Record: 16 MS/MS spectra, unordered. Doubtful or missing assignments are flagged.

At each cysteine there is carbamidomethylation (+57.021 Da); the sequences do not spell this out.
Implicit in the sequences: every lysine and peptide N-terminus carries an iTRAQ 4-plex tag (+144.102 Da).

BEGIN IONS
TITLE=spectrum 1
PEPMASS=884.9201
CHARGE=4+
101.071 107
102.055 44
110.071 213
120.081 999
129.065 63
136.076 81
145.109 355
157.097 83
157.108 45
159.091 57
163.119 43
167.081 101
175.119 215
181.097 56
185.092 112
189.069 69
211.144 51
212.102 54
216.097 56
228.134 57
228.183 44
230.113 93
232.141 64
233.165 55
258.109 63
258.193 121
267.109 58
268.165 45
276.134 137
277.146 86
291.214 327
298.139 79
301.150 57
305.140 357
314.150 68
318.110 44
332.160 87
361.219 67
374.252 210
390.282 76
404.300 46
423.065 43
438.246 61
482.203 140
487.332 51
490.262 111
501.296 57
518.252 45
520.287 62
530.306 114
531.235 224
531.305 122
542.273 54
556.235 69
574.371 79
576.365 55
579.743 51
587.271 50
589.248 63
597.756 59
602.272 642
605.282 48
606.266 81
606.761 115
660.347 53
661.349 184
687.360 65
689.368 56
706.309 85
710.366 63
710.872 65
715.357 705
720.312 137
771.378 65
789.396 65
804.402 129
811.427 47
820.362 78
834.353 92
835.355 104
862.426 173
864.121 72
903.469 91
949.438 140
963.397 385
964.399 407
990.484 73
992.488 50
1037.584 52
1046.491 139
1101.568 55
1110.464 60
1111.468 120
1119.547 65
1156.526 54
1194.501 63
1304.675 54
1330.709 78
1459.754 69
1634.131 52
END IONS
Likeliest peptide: unassigned

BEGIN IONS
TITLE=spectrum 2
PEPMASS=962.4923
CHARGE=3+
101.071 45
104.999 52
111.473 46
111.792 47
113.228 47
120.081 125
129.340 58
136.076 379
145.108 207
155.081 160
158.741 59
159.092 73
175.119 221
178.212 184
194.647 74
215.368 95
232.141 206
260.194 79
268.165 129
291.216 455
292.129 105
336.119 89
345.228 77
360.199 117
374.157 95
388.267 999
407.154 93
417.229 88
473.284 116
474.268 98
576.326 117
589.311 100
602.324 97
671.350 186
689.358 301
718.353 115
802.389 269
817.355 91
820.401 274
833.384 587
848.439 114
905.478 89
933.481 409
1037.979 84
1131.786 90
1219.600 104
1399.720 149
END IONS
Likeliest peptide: no confident match

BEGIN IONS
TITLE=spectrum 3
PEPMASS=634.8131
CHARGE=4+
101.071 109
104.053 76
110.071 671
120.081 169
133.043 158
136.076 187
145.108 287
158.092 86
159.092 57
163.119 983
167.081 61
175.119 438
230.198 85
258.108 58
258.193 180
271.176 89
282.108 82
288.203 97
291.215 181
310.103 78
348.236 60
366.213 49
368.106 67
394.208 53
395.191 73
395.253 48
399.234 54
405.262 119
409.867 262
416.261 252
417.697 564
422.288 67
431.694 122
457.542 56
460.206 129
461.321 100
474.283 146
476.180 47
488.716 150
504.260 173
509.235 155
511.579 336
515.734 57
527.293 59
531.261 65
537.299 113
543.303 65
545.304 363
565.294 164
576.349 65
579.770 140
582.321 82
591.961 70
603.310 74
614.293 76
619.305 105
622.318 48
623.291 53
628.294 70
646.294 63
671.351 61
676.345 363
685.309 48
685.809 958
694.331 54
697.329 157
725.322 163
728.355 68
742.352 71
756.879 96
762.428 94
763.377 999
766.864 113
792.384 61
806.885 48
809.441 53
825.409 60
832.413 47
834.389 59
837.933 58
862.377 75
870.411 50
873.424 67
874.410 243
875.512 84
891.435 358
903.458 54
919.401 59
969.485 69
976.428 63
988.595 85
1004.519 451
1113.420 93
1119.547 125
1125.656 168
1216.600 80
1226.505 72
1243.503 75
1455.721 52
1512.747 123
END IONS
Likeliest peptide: no confident match

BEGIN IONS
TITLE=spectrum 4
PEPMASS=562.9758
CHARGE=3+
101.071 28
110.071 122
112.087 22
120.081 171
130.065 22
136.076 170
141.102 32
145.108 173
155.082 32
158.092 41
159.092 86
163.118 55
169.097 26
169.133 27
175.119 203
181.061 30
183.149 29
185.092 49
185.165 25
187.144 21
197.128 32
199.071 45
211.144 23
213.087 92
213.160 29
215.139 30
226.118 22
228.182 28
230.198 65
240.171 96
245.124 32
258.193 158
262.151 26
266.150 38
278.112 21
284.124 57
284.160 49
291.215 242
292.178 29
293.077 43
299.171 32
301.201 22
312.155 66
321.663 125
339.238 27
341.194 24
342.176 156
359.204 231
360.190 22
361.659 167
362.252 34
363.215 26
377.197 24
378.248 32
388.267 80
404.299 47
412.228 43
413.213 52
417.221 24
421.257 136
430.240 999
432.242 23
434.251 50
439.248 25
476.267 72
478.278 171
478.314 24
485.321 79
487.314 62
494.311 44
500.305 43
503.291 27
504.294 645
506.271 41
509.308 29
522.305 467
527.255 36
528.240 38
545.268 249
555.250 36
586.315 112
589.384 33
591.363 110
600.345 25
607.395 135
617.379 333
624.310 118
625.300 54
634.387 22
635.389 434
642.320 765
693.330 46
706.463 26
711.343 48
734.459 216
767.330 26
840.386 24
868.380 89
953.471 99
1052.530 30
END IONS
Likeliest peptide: unassigned

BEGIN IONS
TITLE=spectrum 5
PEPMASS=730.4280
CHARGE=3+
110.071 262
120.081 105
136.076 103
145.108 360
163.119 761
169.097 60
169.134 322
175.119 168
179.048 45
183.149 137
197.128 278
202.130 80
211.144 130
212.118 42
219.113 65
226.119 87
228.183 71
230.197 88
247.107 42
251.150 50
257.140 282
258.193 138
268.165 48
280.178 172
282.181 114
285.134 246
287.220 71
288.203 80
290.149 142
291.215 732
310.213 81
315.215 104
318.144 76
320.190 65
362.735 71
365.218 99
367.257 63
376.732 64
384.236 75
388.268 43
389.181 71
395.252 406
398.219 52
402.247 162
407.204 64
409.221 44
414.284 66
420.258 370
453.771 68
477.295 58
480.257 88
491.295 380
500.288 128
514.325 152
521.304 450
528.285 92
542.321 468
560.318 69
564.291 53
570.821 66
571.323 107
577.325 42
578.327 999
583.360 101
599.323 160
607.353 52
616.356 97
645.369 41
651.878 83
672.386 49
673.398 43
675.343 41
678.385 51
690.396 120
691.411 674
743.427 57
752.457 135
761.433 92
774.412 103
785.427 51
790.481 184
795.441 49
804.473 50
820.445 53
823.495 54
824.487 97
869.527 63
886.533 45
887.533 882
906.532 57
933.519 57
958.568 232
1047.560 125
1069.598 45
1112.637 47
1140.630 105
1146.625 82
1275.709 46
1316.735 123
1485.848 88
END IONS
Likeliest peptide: no reliable match

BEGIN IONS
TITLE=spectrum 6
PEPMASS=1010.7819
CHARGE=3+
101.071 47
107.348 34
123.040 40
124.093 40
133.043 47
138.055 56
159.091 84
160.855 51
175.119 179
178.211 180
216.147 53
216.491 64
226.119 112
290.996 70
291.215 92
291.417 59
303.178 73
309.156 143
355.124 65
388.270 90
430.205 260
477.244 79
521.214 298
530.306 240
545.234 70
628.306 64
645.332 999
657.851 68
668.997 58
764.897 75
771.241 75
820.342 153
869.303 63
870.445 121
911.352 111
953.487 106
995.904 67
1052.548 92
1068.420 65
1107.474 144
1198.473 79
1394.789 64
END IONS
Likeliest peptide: no peptide assigned

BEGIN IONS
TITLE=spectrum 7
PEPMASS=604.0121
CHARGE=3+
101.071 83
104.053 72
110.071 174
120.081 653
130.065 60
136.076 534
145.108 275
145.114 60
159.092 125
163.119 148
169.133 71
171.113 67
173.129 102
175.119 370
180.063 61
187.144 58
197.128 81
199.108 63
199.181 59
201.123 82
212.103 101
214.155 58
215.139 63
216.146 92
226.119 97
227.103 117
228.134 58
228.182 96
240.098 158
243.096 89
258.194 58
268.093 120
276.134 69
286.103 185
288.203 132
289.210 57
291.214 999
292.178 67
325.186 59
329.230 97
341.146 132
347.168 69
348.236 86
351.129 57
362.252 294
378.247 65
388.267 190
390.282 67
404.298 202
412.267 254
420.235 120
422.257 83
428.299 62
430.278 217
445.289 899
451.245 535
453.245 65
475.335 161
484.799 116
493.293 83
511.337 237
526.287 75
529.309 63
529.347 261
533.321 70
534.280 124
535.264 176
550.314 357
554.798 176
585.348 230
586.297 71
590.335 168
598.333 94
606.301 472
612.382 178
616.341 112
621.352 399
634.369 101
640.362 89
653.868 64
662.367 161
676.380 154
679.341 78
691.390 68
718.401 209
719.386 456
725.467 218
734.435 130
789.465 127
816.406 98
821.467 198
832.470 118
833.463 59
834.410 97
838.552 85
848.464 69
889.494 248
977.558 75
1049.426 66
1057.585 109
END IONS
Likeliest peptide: unidentified

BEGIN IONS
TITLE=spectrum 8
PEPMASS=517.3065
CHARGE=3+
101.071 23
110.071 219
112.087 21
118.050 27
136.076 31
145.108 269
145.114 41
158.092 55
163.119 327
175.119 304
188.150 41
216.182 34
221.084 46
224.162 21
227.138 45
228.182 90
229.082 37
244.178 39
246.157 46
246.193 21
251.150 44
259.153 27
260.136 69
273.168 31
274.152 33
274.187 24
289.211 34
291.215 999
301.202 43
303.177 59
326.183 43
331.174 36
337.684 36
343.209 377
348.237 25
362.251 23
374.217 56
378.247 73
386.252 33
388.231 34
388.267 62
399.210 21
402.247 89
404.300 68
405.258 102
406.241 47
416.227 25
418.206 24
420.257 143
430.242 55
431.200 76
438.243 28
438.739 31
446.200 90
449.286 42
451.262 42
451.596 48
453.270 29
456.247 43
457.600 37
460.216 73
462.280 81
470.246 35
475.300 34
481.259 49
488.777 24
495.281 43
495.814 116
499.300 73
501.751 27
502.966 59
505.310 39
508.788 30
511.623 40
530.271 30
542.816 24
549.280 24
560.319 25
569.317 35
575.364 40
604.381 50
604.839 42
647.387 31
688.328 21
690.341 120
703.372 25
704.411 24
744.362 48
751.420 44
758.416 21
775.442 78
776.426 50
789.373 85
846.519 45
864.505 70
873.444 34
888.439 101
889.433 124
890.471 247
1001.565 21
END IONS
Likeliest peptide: none found

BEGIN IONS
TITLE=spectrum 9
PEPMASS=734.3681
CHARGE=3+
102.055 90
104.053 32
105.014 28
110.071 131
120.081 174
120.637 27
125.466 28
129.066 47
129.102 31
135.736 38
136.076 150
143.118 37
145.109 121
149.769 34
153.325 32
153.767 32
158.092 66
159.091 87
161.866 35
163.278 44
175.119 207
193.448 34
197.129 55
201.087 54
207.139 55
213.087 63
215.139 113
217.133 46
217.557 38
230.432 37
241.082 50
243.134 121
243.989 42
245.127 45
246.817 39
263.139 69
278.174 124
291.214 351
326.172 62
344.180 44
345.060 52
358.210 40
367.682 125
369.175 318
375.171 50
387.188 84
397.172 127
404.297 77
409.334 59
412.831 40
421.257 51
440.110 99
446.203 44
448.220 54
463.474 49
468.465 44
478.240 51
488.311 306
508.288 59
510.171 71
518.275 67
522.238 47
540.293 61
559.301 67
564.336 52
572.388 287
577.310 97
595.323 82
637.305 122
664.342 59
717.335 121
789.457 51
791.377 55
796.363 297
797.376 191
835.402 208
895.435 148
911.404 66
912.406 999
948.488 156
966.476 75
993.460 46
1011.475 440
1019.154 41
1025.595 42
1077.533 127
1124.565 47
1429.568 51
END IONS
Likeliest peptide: unidentified

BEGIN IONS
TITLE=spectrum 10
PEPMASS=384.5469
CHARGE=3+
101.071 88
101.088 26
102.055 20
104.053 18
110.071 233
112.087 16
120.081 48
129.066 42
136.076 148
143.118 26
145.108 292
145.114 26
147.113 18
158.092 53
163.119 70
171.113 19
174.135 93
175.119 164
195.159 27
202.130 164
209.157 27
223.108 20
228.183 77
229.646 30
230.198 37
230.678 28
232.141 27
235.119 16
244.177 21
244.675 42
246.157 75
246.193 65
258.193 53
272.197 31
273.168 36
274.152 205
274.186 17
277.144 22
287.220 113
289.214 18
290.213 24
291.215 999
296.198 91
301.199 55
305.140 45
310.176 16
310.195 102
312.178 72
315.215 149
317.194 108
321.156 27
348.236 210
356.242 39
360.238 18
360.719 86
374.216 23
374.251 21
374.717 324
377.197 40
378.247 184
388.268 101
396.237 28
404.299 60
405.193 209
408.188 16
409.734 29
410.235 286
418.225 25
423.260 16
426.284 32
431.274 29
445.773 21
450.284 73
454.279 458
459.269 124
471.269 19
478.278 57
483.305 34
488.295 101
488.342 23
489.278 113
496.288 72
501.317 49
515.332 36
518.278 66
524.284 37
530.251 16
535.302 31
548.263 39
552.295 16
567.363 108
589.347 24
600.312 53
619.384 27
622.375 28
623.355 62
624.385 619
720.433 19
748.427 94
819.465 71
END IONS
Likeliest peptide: EMLQQSK (weak, 60%)
Matched peaks: 291.215 [y1 +K], 378.247 [y2 +S], 274.152 [b1 +E], 405.193 [b2 +M], 518.278 [b3 +L], 274.186 [y1-NH3], 360.238 [y2-H2O], 488.295 [y3-H2O], 489.278 [y3-NH3], 246.157 [a1], 377.197 [a2], 101.071 [Q immonium], 102.055 [E immonium], 104.053 [M immonium], 145.108 [tag ion]

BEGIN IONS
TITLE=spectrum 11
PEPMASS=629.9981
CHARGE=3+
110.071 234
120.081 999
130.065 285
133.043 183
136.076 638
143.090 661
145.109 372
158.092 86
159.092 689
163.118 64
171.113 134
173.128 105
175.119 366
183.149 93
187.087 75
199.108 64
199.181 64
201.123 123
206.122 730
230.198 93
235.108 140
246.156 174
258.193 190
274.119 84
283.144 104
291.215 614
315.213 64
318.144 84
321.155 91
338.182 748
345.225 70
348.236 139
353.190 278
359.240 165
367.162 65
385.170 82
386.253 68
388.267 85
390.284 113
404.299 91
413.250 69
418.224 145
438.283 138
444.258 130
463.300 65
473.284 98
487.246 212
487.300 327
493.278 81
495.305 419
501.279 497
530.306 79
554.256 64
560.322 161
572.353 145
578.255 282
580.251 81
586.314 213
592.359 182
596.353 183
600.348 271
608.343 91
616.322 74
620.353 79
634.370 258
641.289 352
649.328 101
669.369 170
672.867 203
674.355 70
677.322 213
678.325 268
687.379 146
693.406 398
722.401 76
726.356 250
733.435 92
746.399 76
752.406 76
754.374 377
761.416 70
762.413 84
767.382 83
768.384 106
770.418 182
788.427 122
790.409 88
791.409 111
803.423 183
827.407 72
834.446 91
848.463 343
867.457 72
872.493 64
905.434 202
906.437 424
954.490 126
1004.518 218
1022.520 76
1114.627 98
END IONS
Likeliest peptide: unknown

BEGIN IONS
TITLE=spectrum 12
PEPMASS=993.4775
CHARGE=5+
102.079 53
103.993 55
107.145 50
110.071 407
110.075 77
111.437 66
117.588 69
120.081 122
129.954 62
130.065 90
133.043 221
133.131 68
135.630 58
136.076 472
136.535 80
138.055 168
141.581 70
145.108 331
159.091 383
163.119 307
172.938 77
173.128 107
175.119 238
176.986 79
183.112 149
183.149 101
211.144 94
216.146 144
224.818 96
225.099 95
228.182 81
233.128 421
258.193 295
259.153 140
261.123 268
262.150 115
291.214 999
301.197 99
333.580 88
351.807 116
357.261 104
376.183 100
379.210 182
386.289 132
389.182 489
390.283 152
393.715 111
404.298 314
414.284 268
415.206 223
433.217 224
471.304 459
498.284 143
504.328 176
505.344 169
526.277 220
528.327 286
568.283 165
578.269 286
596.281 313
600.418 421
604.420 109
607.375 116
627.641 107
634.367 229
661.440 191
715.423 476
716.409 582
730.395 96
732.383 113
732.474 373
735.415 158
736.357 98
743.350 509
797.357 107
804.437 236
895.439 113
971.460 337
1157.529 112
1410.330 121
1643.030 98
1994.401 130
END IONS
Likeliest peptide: no confident match

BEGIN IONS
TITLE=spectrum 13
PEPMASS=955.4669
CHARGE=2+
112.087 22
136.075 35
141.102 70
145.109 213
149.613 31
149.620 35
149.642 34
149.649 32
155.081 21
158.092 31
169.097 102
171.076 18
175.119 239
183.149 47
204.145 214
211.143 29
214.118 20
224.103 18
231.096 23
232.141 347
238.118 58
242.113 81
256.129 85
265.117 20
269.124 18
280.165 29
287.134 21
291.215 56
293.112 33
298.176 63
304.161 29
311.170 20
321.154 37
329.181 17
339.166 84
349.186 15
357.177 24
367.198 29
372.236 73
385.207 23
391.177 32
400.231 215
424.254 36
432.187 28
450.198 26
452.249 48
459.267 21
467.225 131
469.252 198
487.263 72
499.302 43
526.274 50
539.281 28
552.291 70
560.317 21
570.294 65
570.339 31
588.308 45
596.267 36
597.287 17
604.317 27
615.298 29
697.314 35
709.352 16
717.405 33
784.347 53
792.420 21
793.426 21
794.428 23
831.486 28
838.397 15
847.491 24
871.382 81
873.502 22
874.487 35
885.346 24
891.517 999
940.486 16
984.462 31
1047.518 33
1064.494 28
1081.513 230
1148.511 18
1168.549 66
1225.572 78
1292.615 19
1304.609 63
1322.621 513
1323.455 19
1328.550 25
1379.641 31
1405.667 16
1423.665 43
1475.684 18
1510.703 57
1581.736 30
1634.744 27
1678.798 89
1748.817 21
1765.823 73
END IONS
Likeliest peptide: no peptide assigned

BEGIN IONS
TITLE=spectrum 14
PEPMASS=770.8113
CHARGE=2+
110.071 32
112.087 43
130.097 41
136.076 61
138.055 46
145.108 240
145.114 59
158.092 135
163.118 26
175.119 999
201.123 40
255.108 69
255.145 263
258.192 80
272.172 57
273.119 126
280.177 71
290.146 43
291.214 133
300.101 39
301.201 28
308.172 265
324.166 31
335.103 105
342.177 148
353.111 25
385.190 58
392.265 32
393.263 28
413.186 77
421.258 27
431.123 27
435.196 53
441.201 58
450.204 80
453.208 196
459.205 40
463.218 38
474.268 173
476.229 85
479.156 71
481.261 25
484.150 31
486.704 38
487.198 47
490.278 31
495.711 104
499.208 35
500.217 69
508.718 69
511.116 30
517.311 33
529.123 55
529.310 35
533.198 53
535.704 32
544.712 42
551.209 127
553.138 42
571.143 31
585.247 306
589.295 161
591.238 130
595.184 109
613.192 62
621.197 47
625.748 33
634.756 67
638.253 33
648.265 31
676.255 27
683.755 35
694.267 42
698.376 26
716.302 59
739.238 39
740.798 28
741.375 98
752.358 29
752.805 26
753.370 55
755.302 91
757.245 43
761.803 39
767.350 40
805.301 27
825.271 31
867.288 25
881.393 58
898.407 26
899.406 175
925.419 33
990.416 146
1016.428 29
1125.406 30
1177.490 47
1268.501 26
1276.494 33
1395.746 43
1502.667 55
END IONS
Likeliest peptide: unknown

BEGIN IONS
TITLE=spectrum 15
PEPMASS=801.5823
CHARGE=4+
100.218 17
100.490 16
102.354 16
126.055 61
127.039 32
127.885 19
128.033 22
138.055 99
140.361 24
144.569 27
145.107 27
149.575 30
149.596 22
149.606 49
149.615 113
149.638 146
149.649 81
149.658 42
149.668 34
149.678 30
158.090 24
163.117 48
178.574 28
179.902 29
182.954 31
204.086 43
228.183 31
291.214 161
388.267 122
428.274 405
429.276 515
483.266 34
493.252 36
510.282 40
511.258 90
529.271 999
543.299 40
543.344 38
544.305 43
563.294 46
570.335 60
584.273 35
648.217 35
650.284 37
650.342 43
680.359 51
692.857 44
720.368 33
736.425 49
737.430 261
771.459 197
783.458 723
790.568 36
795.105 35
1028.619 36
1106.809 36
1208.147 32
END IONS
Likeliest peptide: no confident match

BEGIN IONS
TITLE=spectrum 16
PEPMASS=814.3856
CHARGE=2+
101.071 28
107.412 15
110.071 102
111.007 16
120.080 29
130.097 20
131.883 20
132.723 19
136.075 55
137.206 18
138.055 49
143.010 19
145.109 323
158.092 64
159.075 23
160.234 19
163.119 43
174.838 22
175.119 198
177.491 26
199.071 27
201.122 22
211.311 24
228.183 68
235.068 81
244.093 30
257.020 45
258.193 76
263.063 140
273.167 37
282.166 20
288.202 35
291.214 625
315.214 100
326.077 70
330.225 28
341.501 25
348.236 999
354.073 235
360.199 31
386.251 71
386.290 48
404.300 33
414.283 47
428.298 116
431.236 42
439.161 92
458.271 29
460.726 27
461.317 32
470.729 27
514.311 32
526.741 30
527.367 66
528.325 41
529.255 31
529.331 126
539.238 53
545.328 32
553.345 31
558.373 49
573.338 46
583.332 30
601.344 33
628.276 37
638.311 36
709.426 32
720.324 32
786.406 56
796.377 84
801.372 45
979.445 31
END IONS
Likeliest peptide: unknown

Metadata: The sample under study is from Mus musculus. Experimental condition: material: sperm; itraq mix: Cmtm4 knockout and wild type. The peptides result from digestion with trypsin. The peptides were measured on Q Exactive.